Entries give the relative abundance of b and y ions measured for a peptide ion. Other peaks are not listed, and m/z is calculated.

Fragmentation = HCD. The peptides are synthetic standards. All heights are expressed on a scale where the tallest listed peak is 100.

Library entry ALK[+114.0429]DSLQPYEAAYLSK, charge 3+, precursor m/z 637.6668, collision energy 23
147.113 2 y1
185.128 7 b2
234.145 2 y2
347.229 2 y3
371.708 10 b6^2+
427.266 4 b3
435.738 26 b7^2+
484.264 4 b8^2+
510.292 4 y4
521.266 87 y9^2+
542.293 3 b4
581.329 6 y5
585.295 8 y10^2+
629.325 6 b5
630.317 3 b10^2+
652.366 13 y6
665.836 2 b11^2+
742.409 27 b6
781.409 18 y7
863.936 18 y14^2+
870.468 42 b7
882.944 3 b15^2+
944.472 10 y8
1041.525 100 y9
1169.584 2 y10

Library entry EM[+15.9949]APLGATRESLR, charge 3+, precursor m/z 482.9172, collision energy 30
175.119 5 y1
277.085 4 b2
348.122 1 b3
375.235 1 y3
381.217 2 y6^2+
416.735 2 y7^2+
445.246 27 y8^2+
501.788 18 y9^2+
550.315 100 y10^2+
585.833 84 y11^2+
659.351 3 y12^2+

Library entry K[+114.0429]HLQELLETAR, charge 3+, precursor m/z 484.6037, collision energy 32
175.119 14 y1
246.156 7 y2
295.169 4 y5^2+
311.177 5 b4^2+
347.204 40 y3
375.698 7 b5^2+
380.204 9 b2
432.240 4 b6^2+
476.246 100 y4
493.288 6 b3
553.304 3 b8^2+
589.330 96 y5
605.333 8 y10^2+
621.347 9 b4
702.414 17 y6
750.389 37 b5
831.457 11 y7
863.473 22 b6
959.516 7 y8
976.557 2 b7
1072.600 9 y9
1209.659 1 y10

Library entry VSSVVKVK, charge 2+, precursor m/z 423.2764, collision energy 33
147.113 22 y1
187.108 40 b2
246.181 20 y2
274.140 22 b3
286.710 2 y5^2+
330.226 7 y6^2+
373.208 24 b4
373.742 11 y7^2+
374.276 39 y3
472.277 1 b5
473.345 53 y4
572.413 22 y5
600.372 27 b6
659.445 72 y6
699.440 1 b7
746.477 100 y7

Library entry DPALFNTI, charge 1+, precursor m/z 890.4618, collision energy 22
233.150 4 y2
284.124 35 b3
347.193 5 y3
397.208 69 b4
494.261 32 y4
544.277 89 b5
607.345 14 y5
658.320 53 b6
759.367 100 b7

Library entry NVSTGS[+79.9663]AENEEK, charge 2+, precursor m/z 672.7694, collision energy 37
147.113 21 y1
214.119 100 b2
276.155 29 y2
301.151 17 b3
405.198 17 y3
519.241 70 y4
648.284 29 y5
719.321 38 y6
1131.420 20 y10

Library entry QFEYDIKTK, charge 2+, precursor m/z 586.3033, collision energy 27
147.113 21 y1
248.160 44 y2
276.134 24 b2
376.255 40 y3
384.219 14 y6^2+
405.177 10 b3
448.740 13 y7^2+
489.340 61 y4
513.251 5 b8^2+
522.274 11 y8^2+
604.366 62 y5
683.267 6 b5
767.430 88 y6
796.351 3 b6
896.472 100 y7
1025.494 7 b8
1043.541 22 y8

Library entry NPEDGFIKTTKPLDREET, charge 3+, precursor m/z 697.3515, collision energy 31
120.066 6 y1
212.103 14 b2
341.146 8 b3
430.211 36 y7^2+
456.173 6 b4
494.259 6 y8^2+
534.252 11 y4
595.307 11 y10^2+
616.320 3 b11^2+
649.279 6 y5
715.896 8 y12^2+
762.363 8 y6
789.430 6 y13^2+
817.941 28 y14^2+
859.416 100 y7
875.455 47 y15^2+
939.976 28 y16^2+
987.511 8 y8
988.502 11 y17^2+
1088.558 3 y9
1189.606 6 y10

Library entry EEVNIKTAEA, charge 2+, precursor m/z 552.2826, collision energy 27
219.098 15 y2
259.092 79 b2
290.135 4 y3
358.161 11 b3
373.706 4 y7^2+
391.182 7 y4
423.240 13 y8^2+
443.237 2 b8^2+
472.204 12 b4
487.761 2 y9^2+
507.759 2 b9^2+
519.277 100 y5
585.288 12 b5
632.361 42 y6
746.404 84 y7
814.430 5 b7
845.473 55 y8
885.468 12 b8
974.515 3 y9
1014.510 6 b9

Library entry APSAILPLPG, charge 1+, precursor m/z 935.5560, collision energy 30
169.097 3 b2
173.092 88 y2
256.129 33 b3
286.176 4 y3
327.166 41 b4
383.229 23 y4
440.250 100 b5
496.313 19 y5
553.334 61 b6
650.387 25 b7
763.471 22 b8

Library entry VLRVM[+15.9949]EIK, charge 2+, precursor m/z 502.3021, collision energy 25
147.113 43 y1
213.160 1 b2
260.197 100 y2
369.261 4 b3
372.707 13 b6^2+
429.249 3 b7^2+
452.768 3 y7^2+
615.365 3 b5
635.343 3 y5
744.407 91 b6
791.444 2 y6
857.491 39 b7

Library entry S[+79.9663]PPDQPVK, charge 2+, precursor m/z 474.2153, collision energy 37
147.113 41 y1
246.181 7 y2
342.190 8 y6^2+
343.234 59 y3
390.716 20 y7^2+
471.293 8 y4
586.320 14 y5
683.372 100 y6
780.425 7 y7

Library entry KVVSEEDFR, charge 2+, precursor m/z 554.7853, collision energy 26
175.119 2 y1
228.171 15 b2
322.187 91 y2
327.239 12 b3
414.271 2 b4
437.214 2 y3
441.204 1 y7^2+
543.314 3 b5
566.257 7 y4
672.356 2 b6
695.299 8 y5
782.332 46 y6
787.383 58 b7
881.400 100 y7
934.452 1 b8
980.468 41 y8

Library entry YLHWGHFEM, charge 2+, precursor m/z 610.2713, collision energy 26
150.058 7 y1
277.155 9 b2
279.101 6 y2
414.214 36 b3
426.169 8 y3
471.224 24 b7^2+
472.198 100 y7^2+
528.740 15 y8^2+
535.746 96 b8^2+
563.228 6 y4
600.293 6 b4
620.250 16 y5
794.373 29 b6
806.329 34 y6
941.442 18 b7
943.388 38 y7
1056.472 3 y8
1070.484 6 b8